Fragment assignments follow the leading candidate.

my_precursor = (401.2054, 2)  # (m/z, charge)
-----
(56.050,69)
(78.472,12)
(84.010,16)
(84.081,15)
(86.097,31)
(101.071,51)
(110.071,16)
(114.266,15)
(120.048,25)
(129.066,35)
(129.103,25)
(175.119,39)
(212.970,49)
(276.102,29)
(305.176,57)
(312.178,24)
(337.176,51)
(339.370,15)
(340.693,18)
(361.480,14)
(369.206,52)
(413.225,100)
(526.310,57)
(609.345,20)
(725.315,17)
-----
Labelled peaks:
- 175.119: y1
- 312.178: y2
- 413.225: y3
- 526.310: y4
- 337.176: y5^2+
- 129.066: b2
- 276.102: b3
- 609.345: y5-64
- 305.176: y5-64^2+
- 101.071: a2
- 369.206: p-64^2+
- 86.097: Imm-L/I
- 110.071: Imm-H
Sequence: GAM(+15.99)ITHR, firm, 99%
Calculated monoisotopic mass: 800.3963 Da
Error: -0.1 ppm
Protein: Long-chain-fatty-acid--CoA ligase (ACSL1, A0AAA9TPD6)
Measured neutral mass: 800.396 Da

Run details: This one is from Bos taurus. Conditions of this sample: strain: German Holstein; material: kidney cortex and medulla; medium: total mixed ration, 15% crude protein. Cleavage enzyme: trypsin. Instrument: Q Exactive HF.